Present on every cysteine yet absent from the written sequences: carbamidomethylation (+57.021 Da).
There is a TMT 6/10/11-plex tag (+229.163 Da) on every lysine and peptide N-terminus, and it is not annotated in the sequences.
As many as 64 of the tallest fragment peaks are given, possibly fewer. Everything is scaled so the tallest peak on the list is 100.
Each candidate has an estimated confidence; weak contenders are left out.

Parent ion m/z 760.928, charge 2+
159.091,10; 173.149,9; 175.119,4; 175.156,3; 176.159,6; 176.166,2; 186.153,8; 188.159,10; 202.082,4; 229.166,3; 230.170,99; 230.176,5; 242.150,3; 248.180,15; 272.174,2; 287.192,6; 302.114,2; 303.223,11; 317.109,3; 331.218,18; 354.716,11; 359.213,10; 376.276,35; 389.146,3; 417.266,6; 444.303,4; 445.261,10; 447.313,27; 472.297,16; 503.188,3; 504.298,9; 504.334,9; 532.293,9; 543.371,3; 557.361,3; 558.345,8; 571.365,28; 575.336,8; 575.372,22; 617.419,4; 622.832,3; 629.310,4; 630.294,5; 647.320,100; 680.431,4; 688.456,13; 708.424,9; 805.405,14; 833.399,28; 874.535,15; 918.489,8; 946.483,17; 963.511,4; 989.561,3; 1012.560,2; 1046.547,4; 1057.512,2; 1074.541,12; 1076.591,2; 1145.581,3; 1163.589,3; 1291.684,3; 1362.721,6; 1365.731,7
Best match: TNSDWLQAK
Assignment confidence: firm, 99%
Theoretical neutral mass: 1519.8400 Da; Intensity explained: 71%; Cleavages seen: 8 of 8; Measured neutral mass: 1519.841 Da; Residues the ladder does not order: none
Assignments: [(647.320, "b4"), (230.170, "tag ion"), (376.276, "y1"), (833.399, "b5"), (447.313, "y2"), (575.372, "y3"), (331.218, "b1"), (946.483, "b6"), (874.535, "y5"), (805.405, "a5"), (688.456, "y4"), (1074.541, "b7"), (303.223, "a1"), (159.091, "W immonium"), (445.261, "b2"), (504.298, "a3"), (532.293, "b3"), (918.489, "a6"), (558.345, "y3-NH3"), (417.266, "a2"), (630.294, "b4-NH3"), (1046.547, "a7"), (629.310, "b4-H2O"), (202.082, "int(NS)"), (317.109, "int(NSD)"), (1145.581, "b8"), (557.361, "y3-H2O"), (503.188, "int(NSDW)"), (389.146, "int(SDW)"), (989.561, "y6"), (242.150, "int(LQ)"), (1076.591, "y7"), (302.114, "int(DW)"), (1057.512, "b7-NH3")]
Probably co-isolated: EIVHIQAGQCGNQIGAK (3+, m/z 761.09): b2 472.297, y3 504.334, b3 571.365, y4 617.419, b4 708.424

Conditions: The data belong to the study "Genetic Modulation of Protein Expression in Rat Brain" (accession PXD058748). Sample species: Rattus norvegicus. The sample: material: whole brain. Digested with trypsin. The mass spectrometer used was Orbitrap Fusion, with HCD as the fragmentation method.